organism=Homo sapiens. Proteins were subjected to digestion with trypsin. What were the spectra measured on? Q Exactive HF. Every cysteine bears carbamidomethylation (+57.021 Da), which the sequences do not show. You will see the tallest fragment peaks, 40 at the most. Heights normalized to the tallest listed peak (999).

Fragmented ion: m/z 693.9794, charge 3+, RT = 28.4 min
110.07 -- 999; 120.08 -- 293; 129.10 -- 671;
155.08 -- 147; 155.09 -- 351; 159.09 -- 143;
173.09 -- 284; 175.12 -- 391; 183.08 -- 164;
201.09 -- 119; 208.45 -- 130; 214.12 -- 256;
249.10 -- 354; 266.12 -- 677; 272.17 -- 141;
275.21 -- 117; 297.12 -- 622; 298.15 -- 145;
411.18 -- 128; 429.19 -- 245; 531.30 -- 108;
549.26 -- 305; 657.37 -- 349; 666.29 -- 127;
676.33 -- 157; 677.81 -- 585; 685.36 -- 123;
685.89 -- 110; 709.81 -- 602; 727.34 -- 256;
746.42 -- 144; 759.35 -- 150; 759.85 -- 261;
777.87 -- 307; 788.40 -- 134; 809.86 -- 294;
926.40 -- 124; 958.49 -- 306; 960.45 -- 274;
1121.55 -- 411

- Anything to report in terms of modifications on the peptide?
  Yes, it has oxidation on M9.

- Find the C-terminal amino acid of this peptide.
  R, arginine.

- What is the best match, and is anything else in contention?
  EANFTVSSM[Oxidation]HGDMPQKER
Estimated confidence: 99%
Also possible: none found

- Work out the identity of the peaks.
  175.12 → y1
657.37 → y5
788.40 → y6
960.45 → y8
549.26 → y9 2+
666.29 → y11 2+
709.81 → y12 2+
759.35 → y13 2+
809.86 → y14 2+
201.09 → b2
677.81 → y12-CH4SO 2+
727.34 → y13-CH4SO 2+
777.87 → y14-CH4SO 2+
183.08 → b2-H2O
297.12 → b3-H2O
173.09 → a2
110.07 → imm. H
120.08 → imm. F
759.85 → y13 2+ isotope